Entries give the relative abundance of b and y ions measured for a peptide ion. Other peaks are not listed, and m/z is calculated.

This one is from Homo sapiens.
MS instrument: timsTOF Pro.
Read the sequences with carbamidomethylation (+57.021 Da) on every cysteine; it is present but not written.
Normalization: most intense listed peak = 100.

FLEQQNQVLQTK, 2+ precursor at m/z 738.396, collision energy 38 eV
248.160	100	y2
261.160	49	b2
376.219	62	y3
390.202	58	b3
489.303	67	y4
518.261	41	b4
588.372	31	y5
646.320	45	b5
716.430	38	y6
760.362	30	b6
830.473	26	y7
888.421	23	b7
958.532	70	y8
987.489	21	b8
1086.590	21	y9
1100.573	19	b9
1215.633	38	y10
1328.717	21	y11
1329.680	24	b11

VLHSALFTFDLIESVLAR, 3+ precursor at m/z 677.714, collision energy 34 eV
350.219	39	b3
359.240	14	y3
384.724	52	b7²⁺
435.248	30	b8²⁺
437.251	24	b4
458.309	14	y4
508.288	33	b5
508.293	22	y9²⁺
545.341	50	y5
566.295	25	b10²⁺
621.372	52	b6
674.383	100	y6
768.440	31	b7
787.467	53	y7
869.488	20	b8
900.551	17	y8
1015.578	38	y9
1016.556	11	b9
1131.583	49	b10
1162.647	22	y10
1244.667	12	b11

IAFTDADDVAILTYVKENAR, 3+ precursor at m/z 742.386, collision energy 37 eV
246.156	94	y2
360.199	64	y3
489.242	49	y4
617.337	67	y5
639.364	67	y11²⁺
688.898	67	y12²⁺
716.405	84	y6
746.412	37	y13²⁺
803.925	41	y14²⁺
839.444	61	y15²⁺
879.468	100	y7
896.957	37	y16²⁺
947.481	74	y17²⁺
980.516	26	y8
1021.015	63	y18²⁺
1056.534	76	y19²⁺
1093.600	28	y9
1132.552	46	b11
1277.721	31	y11
1376.790	30	y12